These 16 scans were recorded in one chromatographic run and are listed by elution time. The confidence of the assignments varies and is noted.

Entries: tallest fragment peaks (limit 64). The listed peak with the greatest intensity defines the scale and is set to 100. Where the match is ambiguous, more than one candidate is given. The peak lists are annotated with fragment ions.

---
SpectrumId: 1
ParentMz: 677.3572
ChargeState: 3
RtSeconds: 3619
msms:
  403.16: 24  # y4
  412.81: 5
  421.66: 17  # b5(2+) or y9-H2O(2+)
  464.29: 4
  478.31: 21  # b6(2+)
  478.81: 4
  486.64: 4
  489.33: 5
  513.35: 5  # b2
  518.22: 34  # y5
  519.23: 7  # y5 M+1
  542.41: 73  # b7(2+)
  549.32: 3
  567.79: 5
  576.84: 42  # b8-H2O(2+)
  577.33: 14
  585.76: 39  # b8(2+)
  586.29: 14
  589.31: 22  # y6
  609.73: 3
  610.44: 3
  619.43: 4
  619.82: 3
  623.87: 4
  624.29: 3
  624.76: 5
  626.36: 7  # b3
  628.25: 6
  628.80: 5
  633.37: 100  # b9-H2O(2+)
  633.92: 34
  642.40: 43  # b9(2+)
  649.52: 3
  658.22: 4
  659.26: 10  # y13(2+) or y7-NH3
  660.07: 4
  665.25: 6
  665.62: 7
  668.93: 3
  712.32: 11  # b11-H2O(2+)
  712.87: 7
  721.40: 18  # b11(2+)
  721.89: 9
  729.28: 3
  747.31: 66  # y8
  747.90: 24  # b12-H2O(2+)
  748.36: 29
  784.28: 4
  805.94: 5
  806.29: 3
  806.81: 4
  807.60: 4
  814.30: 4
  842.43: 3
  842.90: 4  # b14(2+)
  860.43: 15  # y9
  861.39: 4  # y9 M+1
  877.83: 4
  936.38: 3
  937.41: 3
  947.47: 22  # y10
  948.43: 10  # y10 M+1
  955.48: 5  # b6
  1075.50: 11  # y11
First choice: [+304.2071]-AHLSELQSIASAN[+0.9840]GGNR (0.98)
Molecular formula: C78[13C]7H141N25[15N]2O30 | Precursor mass error: -0.8 ppm | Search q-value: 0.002

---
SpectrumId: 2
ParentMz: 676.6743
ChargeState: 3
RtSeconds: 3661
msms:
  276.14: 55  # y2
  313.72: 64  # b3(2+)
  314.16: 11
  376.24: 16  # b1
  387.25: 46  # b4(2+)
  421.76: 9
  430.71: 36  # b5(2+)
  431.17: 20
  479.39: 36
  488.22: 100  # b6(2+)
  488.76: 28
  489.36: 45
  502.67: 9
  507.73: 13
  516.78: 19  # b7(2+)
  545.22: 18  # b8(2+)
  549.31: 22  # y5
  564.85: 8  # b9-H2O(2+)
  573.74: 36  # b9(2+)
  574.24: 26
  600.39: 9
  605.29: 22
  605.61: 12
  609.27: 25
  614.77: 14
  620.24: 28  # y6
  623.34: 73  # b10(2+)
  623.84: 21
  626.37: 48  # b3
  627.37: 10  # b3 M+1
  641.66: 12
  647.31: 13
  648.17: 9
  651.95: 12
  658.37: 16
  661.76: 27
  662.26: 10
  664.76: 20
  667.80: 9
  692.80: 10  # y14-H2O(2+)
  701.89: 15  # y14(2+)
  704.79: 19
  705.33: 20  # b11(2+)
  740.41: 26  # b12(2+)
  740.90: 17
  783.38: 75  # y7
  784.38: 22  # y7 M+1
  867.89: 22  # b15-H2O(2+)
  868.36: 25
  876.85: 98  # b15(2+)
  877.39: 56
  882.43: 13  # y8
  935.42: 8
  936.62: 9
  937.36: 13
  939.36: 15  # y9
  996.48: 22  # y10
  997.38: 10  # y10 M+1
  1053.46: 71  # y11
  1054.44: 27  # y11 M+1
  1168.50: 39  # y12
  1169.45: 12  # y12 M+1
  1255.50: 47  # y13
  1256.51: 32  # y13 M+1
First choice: [+304.2071]-ALHFSN[+0.9840]GGGVYAGTDTR (0.98)
Molecular formula: C82[13C]7H135N23[15N]2O29 | Precursor mass error: -1.1 ppm | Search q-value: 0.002

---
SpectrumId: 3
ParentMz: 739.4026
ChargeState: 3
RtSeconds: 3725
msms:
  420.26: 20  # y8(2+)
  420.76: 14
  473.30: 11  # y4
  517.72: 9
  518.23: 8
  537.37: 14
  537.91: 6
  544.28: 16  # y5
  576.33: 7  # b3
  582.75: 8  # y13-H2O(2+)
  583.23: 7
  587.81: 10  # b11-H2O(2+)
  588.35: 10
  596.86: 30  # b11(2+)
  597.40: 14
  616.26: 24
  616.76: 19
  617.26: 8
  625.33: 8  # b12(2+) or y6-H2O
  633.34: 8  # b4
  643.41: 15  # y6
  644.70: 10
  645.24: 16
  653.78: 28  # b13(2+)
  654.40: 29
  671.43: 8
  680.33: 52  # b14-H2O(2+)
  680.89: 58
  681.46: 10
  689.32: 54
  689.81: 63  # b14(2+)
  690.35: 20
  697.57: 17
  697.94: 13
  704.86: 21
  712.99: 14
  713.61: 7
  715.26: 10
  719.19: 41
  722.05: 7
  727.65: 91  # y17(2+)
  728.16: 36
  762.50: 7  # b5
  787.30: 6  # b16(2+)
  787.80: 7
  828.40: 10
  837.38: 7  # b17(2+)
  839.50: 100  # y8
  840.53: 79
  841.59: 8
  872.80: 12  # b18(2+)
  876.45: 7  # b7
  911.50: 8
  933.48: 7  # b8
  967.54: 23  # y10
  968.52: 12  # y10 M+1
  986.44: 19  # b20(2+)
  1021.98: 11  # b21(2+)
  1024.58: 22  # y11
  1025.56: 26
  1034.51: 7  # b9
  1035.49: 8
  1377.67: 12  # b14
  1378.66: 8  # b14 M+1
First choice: [+304.2071]-VTAGEGGGTGTGGAPVVANIAR (0.99)
Molecular formula: C87[13C]7H159N27[15N]2O32 | Precursor mass error: -1.0 ppm | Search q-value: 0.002

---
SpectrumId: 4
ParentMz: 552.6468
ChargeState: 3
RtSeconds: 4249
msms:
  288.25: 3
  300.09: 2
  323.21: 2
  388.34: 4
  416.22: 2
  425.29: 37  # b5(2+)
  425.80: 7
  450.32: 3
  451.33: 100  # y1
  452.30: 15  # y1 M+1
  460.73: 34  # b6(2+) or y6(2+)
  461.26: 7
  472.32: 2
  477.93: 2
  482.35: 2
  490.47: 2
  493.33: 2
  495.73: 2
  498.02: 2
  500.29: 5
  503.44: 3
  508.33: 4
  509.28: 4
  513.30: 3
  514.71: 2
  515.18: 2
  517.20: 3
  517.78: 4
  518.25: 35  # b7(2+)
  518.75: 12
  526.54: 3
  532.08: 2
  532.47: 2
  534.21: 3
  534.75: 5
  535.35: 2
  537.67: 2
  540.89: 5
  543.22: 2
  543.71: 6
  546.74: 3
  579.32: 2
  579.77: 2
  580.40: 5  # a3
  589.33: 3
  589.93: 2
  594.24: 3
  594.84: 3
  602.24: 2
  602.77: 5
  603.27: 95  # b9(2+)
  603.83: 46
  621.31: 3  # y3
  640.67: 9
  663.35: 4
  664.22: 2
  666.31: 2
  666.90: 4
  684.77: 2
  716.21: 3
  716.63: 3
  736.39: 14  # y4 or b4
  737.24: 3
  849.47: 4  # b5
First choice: [+304.2071]-GMN[+0.9840]QLADAVK[+304.2071] (0.55); else [+304.2071]-GMNQ[+0.9840]LADAVK[+304.2071] (0.15); else none of these (0.30)
The peaks do not settle the modification site.

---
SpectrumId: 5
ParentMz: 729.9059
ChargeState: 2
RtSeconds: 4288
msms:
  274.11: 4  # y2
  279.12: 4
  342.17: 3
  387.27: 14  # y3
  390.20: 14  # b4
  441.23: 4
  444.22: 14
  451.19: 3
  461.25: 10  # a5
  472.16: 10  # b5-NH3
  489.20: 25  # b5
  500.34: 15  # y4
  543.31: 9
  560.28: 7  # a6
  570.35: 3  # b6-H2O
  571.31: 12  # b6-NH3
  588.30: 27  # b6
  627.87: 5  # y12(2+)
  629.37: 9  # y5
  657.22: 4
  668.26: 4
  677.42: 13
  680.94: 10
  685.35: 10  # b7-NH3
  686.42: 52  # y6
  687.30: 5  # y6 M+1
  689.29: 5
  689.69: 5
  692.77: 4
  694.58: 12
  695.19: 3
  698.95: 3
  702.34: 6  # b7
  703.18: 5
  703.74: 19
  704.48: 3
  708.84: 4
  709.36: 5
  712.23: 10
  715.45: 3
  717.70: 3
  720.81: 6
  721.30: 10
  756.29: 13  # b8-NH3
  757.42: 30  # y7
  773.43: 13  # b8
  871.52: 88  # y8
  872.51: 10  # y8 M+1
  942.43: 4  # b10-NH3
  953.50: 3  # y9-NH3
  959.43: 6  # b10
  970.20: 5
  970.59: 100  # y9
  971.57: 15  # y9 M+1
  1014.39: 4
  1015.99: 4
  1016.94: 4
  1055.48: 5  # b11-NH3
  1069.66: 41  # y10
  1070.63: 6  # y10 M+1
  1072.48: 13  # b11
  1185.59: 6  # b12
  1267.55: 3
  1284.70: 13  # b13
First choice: FGGQVVNAGEILVR (0.99)
Molecular formula: C65H107N19O19 | Precursor mass error: -1.2 ppm

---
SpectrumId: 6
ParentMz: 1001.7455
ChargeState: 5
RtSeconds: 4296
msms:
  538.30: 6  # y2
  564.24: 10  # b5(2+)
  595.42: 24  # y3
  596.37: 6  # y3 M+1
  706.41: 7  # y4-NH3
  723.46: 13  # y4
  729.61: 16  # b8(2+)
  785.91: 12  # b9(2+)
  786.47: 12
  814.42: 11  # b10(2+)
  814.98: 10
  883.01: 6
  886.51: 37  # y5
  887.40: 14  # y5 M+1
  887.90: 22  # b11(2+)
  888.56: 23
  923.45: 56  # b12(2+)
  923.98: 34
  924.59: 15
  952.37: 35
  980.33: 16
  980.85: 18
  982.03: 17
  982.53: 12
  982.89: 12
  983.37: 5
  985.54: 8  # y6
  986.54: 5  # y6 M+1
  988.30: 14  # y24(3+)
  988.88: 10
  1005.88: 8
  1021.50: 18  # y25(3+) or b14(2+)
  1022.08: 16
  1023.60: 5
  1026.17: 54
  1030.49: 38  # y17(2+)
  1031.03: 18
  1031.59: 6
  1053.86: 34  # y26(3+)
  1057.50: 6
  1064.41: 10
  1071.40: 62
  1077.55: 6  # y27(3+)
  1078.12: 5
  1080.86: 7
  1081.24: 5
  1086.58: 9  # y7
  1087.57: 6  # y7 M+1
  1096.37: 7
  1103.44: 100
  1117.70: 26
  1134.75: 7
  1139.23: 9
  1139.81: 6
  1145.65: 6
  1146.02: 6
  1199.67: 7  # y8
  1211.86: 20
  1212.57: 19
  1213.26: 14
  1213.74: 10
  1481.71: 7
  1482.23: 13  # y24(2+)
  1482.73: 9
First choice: [+304.2071]-AFK[+304.2071]GDESNLGFAPVPAGSTGK[+304.2071]PQAPTGGHDLTVYQGSK[+304.2071] at M+1 (0.85); else none of these (0.15)
Molecular formula: C199[13C]28H356N50[15N]8O67 | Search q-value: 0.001

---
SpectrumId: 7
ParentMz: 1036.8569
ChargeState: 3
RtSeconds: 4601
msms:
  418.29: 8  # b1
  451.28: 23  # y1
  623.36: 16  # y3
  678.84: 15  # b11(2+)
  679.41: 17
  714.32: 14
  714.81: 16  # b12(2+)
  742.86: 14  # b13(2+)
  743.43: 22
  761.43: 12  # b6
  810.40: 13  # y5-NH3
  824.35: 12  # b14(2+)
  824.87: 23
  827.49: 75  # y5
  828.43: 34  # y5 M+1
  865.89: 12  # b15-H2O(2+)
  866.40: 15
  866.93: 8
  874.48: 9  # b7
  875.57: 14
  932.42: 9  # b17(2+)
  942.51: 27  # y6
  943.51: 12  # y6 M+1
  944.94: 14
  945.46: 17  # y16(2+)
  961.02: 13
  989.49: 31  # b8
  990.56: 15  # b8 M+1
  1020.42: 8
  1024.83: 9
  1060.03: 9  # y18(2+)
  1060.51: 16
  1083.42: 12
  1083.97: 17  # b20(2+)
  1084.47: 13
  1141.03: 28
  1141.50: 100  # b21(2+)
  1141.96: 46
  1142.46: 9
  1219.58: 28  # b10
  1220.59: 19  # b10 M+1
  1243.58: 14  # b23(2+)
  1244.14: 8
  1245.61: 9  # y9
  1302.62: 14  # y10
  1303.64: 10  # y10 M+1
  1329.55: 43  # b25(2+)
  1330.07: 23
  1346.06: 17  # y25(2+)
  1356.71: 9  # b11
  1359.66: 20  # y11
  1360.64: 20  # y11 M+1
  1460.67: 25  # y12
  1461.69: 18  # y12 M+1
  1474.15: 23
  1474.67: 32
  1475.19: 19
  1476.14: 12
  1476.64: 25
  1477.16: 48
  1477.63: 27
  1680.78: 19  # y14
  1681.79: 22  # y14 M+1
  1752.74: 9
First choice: [+304.2071]-LSGGAAIDTEHAGYTGGGFVDGFGDK[+304.2071] at M+1 (0.99)
Molecular formula: C125[13C]14H209N31[15N]4O45 | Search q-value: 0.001

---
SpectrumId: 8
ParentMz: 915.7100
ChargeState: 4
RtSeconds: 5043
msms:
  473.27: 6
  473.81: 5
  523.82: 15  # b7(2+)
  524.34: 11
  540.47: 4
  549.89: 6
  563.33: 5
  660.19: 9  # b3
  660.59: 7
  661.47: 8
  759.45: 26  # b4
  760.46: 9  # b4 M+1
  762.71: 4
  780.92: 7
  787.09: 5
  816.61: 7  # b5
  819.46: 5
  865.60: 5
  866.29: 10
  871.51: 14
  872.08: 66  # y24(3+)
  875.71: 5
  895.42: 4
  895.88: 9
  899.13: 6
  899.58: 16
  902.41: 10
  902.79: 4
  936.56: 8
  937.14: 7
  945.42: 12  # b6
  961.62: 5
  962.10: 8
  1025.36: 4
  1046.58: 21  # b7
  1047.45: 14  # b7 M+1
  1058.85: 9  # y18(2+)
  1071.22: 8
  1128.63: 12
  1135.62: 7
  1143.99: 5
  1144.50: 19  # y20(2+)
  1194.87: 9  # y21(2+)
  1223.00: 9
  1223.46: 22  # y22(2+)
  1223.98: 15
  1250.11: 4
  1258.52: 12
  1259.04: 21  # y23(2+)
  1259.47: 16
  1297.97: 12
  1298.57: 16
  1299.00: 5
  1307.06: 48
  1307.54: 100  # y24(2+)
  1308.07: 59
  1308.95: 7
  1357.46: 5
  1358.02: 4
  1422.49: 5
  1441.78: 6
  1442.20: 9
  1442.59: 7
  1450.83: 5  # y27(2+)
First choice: [+304.2071]-LELVGETPAGTGIYTIESTHYSGQC[+57.0215]LEATTR at M+1 (0.85); else none of these (0.15)
Molecular formula: C152[13C]7H253N39[15N]2O55S | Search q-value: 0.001

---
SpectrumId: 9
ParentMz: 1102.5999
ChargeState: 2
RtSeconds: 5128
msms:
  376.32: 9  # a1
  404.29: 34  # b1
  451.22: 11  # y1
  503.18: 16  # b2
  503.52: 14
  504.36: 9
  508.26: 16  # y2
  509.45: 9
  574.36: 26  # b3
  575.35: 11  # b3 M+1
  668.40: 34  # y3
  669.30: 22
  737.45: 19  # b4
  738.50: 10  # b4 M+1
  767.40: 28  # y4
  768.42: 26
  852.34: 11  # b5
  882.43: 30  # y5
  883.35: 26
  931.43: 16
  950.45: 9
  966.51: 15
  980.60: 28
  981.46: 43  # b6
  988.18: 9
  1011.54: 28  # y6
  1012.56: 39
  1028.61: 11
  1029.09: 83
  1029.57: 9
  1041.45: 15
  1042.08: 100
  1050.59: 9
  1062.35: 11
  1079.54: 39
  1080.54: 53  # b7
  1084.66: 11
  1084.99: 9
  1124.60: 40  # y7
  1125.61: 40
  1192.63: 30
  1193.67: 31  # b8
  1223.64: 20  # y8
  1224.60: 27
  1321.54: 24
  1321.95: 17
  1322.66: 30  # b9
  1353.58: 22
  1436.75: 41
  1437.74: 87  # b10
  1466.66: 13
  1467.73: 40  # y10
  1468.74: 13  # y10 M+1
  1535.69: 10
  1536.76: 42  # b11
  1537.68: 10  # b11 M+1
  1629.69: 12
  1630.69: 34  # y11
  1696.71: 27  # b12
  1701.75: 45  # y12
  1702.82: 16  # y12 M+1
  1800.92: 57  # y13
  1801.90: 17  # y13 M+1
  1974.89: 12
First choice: [+304.2071]-VVAYN[+0.9840]EVLEDVC[+57.0215]GK[+304.2071] (0.55); else [+304.2071]-VVAYNEVLEDVC[+57.0215]GK[+304.2071] at M+1 (0.35)
Deamidation and a 13C precursor both add about 1 Da.

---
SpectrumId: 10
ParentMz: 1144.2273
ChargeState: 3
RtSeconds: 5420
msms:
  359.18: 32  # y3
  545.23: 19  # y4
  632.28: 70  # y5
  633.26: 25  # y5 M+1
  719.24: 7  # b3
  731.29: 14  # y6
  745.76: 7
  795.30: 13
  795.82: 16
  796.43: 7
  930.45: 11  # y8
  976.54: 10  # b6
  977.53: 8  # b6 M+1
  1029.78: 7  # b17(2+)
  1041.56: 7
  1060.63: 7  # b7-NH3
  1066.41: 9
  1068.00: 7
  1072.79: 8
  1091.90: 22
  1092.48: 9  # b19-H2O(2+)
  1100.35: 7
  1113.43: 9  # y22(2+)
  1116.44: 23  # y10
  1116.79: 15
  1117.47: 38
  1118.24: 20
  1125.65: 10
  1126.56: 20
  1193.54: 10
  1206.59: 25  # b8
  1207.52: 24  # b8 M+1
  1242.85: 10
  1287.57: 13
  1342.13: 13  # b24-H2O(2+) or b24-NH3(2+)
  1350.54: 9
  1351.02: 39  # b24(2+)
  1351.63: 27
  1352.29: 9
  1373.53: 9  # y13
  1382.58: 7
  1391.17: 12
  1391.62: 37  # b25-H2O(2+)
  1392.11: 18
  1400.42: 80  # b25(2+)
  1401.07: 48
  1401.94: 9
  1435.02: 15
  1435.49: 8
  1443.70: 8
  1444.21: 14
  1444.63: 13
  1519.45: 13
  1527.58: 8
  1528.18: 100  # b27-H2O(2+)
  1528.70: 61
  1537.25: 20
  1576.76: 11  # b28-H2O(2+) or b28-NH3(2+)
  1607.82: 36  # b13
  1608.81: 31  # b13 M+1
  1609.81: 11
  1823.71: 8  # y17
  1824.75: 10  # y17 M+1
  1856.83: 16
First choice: [+304.2071]-VWEGSLTEGSGTVTFDSSGIGEQAVSWPSR (0.90)
Molecular formula: C144[13C]7H229N37[15N]2O52 | Precursor mass error: -1.4 ppm | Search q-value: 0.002

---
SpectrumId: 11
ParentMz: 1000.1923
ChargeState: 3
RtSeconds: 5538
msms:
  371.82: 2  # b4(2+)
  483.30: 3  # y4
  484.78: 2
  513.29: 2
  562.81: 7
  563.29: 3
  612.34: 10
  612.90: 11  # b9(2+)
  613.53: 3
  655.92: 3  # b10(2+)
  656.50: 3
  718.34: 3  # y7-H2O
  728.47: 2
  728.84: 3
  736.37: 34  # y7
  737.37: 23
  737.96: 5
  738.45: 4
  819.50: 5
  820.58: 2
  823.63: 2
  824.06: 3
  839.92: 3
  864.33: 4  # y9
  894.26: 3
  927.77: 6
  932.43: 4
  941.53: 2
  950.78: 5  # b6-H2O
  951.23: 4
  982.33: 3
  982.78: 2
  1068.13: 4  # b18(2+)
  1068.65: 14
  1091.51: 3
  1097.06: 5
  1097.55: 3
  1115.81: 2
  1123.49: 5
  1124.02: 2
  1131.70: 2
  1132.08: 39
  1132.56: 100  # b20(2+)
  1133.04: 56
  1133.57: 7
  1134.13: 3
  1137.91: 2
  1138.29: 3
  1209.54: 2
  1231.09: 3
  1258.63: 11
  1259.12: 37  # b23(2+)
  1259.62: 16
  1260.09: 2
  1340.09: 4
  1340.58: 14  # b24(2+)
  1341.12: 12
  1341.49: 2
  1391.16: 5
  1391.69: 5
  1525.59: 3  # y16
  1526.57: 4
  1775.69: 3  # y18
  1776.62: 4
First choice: [+304.2071]-RAPILIGVVSYGDGC[+57.0215]GSQGAPGVYTSL (0.99)
Molecular formula: C126[13C]7H213N33[15N]2O41S | Precursor mass error: -0.1 ppm | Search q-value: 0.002

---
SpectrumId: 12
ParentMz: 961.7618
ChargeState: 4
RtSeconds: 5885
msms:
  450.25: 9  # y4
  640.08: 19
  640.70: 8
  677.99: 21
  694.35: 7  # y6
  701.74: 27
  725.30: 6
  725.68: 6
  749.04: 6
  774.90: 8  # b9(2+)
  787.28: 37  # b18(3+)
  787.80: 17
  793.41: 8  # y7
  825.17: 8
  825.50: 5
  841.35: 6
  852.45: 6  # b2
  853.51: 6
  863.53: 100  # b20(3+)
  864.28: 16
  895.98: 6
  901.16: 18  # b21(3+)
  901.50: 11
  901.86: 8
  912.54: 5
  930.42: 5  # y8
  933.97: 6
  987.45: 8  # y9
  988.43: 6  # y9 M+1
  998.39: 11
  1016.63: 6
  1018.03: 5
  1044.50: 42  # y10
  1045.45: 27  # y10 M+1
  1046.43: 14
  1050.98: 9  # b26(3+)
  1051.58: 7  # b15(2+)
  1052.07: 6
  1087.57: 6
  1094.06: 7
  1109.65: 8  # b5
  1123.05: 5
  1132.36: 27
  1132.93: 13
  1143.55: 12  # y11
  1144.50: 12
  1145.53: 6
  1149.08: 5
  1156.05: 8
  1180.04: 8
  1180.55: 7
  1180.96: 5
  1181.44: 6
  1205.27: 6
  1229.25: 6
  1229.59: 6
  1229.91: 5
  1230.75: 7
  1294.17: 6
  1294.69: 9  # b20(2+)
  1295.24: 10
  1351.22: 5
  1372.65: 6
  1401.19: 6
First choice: [+304.2071]-K[+304.2071]DAADRPADVAAQIAAADLDLVGGHVEDAFGR at M+1 (0.75); else [+304.2071]-K[+304.2071]DAADRPADVAAQ[+0.9840]IAAADLDLVGGHVEDAFGR (0.20)
Deamidation and a 13C precursor both add about 1 Da.

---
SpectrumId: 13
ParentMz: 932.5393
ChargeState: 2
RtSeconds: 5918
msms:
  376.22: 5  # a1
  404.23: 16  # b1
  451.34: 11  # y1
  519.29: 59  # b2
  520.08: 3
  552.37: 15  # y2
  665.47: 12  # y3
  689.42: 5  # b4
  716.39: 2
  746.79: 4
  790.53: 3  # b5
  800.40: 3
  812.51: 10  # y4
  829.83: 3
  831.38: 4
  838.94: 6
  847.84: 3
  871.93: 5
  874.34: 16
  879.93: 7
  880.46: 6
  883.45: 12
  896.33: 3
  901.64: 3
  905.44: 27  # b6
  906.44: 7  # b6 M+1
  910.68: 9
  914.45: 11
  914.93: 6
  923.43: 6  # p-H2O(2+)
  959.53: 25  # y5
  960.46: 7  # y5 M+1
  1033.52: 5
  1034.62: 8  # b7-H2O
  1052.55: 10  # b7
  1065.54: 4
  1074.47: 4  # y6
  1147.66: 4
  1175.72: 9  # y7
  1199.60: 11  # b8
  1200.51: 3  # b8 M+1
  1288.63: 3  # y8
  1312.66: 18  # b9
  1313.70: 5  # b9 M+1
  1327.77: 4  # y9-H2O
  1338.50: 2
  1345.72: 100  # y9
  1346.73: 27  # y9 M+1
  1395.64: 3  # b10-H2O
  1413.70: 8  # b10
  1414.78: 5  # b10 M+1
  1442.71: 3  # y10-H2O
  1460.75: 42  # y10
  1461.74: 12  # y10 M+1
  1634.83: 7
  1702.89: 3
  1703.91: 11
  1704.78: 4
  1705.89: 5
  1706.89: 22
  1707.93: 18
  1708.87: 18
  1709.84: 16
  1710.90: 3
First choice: [+304.2071]-VN[+0.9840]GLTDFFLTK[+304.2071] (0.99)
Molecular formula: C75[13C]14H140N14[15N]4O24 | Precursor mass error: +0.1 ppm | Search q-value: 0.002

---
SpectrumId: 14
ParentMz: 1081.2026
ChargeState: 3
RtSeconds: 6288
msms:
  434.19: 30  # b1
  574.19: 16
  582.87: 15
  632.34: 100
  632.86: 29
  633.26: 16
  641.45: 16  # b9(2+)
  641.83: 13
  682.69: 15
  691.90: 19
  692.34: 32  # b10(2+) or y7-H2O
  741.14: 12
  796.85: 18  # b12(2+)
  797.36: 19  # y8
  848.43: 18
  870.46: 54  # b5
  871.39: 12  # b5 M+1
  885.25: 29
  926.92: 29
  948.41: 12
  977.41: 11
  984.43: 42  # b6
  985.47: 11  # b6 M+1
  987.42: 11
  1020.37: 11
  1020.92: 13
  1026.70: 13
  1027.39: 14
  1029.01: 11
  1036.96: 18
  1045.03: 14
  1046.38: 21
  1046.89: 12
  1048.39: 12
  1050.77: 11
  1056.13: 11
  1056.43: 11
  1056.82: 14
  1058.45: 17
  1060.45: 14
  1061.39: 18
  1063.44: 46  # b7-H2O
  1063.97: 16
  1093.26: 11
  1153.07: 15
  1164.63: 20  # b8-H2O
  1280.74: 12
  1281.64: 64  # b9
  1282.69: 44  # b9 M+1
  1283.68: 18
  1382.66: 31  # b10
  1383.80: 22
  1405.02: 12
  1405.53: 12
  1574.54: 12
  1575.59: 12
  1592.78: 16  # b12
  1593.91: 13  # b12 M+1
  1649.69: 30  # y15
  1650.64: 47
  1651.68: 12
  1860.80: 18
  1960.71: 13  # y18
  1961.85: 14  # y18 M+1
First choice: [+304.2071]-EPPLENPTVTPIPGDLC[+57.0215]YFSFSGTELG (0.90)
Molecular formula: C141[13C]7H222N30[15N]2O47S | Precursor mass error: -0.1 ppm | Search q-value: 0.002

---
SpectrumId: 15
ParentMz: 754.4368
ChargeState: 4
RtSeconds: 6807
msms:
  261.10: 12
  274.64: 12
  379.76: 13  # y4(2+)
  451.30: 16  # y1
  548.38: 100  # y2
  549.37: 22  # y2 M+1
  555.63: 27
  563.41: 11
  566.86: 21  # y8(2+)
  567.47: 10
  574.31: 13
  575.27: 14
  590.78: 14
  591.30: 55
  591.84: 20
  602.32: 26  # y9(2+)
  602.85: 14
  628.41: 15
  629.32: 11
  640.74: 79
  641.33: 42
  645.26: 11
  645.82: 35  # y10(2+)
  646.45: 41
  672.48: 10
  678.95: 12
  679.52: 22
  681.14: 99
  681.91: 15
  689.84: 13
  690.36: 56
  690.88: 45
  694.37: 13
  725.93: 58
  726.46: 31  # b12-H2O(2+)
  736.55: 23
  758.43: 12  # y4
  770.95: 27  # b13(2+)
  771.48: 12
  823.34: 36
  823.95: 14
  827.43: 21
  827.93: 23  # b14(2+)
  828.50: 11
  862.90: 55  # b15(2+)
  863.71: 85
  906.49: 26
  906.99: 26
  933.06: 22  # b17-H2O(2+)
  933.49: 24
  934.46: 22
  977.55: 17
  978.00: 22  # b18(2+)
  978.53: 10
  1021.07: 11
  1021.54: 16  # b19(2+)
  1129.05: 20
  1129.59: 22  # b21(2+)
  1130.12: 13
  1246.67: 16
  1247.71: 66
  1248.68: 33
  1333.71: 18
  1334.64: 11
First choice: [+304.2071]-LTEPAADLAVALALASAASDTPLPK[+304.2071] (0.90)
Molecular formula: C123[13C]14H230N28[15N]4O42 | Precursor mass error: -0.5 ppm | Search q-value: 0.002

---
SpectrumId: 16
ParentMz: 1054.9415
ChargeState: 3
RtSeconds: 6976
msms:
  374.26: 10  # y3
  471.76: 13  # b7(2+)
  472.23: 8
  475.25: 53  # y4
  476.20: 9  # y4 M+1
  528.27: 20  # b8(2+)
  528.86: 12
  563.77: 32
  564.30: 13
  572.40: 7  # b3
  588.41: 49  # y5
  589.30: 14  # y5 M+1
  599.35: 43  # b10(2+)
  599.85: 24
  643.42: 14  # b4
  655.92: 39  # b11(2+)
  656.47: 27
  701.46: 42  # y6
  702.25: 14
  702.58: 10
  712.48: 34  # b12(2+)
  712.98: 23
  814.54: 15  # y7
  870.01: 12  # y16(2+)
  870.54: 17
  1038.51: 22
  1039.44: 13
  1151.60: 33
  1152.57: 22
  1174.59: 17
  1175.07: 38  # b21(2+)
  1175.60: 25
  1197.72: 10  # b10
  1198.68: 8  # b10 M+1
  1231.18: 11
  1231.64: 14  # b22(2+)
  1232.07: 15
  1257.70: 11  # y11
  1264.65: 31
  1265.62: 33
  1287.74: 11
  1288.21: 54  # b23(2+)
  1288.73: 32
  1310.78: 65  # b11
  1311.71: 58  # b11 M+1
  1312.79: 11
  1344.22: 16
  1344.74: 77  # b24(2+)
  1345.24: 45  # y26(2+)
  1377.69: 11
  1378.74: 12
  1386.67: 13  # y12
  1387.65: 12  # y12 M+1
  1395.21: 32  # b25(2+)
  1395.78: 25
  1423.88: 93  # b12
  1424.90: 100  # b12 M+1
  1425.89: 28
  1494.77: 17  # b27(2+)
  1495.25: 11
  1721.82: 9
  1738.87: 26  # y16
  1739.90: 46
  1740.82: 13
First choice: [+304.2071]-APVAIDALAALLPAALEEDQALLLTQAR at M+1 (0.85); else none of these (0.15)
Molecular formula: C136[13C]7H242N34[15N]2O43 | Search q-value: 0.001

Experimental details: Species: Streptomyces formicae. The sample: material: whole-cell biomass; medium: SFM agar; time: 5 days growth. The digest was prepared with trypsin. Fragmentation was carried out by CID, with Orbitrap Eclipse as the instrument. MS2 resolution: low (0.5 m/z tolerance).